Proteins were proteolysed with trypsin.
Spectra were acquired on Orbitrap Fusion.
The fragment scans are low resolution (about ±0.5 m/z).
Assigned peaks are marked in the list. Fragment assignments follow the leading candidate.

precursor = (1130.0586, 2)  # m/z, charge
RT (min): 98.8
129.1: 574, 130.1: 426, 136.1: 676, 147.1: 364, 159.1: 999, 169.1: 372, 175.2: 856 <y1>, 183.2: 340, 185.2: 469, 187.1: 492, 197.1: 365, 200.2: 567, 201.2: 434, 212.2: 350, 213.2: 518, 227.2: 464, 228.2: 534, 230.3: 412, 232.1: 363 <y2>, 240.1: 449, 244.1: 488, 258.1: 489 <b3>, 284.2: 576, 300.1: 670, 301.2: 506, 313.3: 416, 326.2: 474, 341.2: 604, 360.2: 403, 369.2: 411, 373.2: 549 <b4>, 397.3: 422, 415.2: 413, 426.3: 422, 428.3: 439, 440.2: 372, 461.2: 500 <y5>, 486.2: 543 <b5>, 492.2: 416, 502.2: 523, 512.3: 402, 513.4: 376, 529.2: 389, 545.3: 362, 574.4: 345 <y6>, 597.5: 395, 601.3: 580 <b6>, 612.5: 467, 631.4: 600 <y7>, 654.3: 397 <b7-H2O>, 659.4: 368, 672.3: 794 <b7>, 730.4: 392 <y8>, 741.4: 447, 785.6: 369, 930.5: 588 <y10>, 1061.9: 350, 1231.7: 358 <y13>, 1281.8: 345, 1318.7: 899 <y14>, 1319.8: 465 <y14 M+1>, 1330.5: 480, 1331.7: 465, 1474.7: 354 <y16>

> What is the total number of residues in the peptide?
Length: 24 residues.

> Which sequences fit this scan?
AADDLDAIGVSADDTVVGLAASGR - 99%

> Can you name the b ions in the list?
b3, b4, b5, b6 and b7.

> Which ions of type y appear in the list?
y1, y2, y5, y6, y7, y8, y10, y13, y14 and y16.